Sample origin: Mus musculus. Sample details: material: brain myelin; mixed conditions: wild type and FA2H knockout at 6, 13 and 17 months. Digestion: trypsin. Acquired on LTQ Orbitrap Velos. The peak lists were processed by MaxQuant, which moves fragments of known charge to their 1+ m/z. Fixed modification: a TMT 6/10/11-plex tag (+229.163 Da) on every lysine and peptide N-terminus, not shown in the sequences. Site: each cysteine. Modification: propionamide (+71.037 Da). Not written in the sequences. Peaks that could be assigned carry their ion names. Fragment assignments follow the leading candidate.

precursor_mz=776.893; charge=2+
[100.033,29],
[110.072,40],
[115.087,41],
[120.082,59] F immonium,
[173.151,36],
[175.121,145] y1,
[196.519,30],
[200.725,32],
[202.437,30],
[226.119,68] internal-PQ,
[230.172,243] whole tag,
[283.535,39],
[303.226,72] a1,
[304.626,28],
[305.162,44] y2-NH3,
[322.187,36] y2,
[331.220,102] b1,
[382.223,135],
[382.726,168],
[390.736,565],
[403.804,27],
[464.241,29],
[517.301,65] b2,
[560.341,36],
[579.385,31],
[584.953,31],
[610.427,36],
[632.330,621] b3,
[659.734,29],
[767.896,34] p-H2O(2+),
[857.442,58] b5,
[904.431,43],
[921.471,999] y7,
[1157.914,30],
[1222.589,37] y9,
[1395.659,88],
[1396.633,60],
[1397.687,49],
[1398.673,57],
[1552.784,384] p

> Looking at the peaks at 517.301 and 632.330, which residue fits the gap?
A difference of 115.029 is observed; it matches aspartate (D), residue mass 115.027.

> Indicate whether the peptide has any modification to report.
None.

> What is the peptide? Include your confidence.
TWDPQCSIFR
Conf.: secure
Next best: none found

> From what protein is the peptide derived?
P2X purinoceptor 7 (P2rx7, Q9Z1M0), residues 221 to 230.

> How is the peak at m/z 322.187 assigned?
That's y2 at m/z 322.187, in other words the last 2 residues (FR), charge 1+.

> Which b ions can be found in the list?
b1, b2, b3 and b5.